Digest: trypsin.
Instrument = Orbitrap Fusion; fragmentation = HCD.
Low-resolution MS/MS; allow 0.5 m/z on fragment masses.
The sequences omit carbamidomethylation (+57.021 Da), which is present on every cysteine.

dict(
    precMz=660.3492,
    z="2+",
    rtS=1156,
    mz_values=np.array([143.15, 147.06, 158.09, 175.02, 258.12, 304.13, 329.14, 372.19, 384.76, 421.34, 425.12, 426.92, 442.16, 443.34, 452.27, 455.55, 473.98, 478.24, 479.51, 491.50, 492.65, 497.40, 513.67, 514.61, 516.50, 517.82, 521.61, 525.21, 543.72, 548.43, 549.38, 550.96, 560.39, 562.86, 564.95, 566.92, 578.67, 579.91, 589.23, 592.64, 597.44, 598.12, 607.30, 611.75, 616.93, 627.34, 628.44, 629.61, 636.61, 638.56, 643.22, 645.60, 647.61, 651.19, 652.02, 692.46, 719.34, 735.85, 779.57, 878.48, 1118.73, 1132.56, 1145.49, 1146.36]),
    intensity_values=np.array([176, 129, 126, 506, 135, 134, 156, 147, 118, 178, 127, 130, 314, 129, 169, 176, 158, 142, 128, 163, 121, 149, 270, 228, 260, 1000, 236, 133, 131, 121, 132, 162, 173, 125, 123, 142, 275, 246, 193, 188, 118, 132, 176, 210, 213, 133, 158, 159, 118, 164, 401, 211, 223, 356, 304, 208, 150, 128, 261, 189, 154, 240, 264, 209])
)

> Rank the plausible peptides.
AVDRVSTISSER
Certainty: 99%

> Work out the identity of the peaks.
143.15 -> a2 | 158.09 -> y1-NH3 | 175.02 -> y1 | 258.12 -> a3 | 304.13 -> y2 | 425.12 -> b4-NH3 | 442.16 -> b4 | 443.34 -> b4+i | 478.24 -> y4 | 517.82 -> y9²⁺ | 628.44 -> b6 | 651.19 -> p-H2O²⁺ | 692.46 -> y6 | 878.48 -> y8 | 1132.56 -> y10-NH3 | 1145.49 -> b11 | 1146.36 -> b11+i